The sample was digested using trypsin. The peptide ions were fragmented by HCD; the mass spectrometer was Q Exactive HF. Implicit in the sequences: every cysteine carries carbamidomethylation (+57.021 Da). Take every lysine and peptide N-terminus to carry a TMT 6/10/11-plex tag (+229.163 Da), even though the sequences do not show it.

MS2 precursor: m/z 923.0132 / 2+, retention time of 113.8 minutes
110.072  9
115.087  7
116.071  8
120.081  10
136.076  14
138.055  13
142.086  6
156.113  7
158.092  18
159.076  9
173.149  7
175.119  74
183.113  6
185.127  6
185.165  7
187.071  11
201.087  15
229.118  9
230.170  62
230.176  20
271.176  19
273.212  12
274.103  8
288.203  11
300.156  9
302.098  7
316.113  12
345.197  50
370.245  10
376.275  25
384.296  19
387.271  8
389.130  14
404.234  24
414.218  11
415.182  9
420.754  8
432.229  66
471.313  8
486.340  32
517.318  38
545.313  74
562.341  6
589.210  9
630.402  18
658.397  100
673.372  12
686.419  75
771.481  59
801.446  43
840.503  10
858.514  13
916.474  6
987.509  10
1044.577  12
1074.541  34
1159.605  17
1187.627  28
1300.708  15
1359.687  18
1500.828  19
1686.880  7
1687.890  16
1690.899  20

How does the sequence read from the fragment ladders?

Neutral precursor mass: 1844.012 Da, from m/z 923.0132 at charge 2+.

The y series is read from the C-terminus and starts from water plus a proton (19.018):
y1 175.119: +156.101 = R
y2 288.203: +113.084 = L/I
y3 387.271: +99.068 = V
y4 486.340: +99.069 = V
y6 686.419: +200.079 = a gap that could be A + E
y7 801.446: +115.027 = D
y8 916.474: +115.028 = D
y9 987.509: +71.035 = A
y10 1074.541: +87.032 = S
y11 1187.627: +113.086 = L/I
y12 1300.708: +113.081 = L/I
y14 1500.828: +200.120 = a gap that could be L/I + S, or T + V
From the final y ion to the whole peptide (MH+): 344.19 = D with the terminal +229.16

b ions read from the N-terminal end; the starting point is a proton (1.007):
b1 345.197: +344.190 = D with the terminal +229.16
b2 432.229: +87.032 = S
b3 545.313: +113.084 = L/I
b4 658.397: +113.084 = L/I
b5 771.481: +113.084 = L/I
b6 858.514: +87.033 = S
b? 1044.577: +186.063 = a gap that could be W, or A + D, or E + G
b? 1159.605: +115.028 = D
b? 1359.687: +200.082 = a gap that could be A + E

That gives DSLLLSADD[gap 200.082]VVLR; these steps do not settle the rest. Read L as L or I.

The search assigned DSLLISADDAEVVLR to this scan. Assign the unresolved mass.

200.082: AE, 200.080 by calculation
Total: 1844.009 Da calculated, 1844.012 Da from the precursor.

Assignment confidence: very strong, 99%
Peaks accounted for:
175.119 y1 +R
288.203 y2 +L
387.271 y3 +V
486.340 y4 +V
686.419 y6 +AE
801.446 y7 +D
916.474 y8 +D
987.509 y9 +A
1074.541 y10 +S
1187.627 y11 +I
1300.708 y12 +L
1500.828 y14 +SL
345.197 b1 +D
432.229 b2 +S
545.313 b3 +L
658.397 b4 +L
771.481 b5 +I
858.514 b6 +S
1044.577 b8 +AD
1159.605 b9 +D
1359.687 b11 +AE
158.092 y1-NH3
271.176 y2-NH3
370.245 y3-NH3
414.218 b2-H2O
840.503 b6-H2O
404.234 a2
517.318 a3
630.402 a4
159.076 internal SA
187.071 internal AD
201.087 internal AE
229.118 internal EV
274.103 internal SAD
300.156 internal AEV
302.098 internal ADD
316.113 internal DAE
389.130 internal SADD
415.182 internal DAEV
230.170 cleaved tag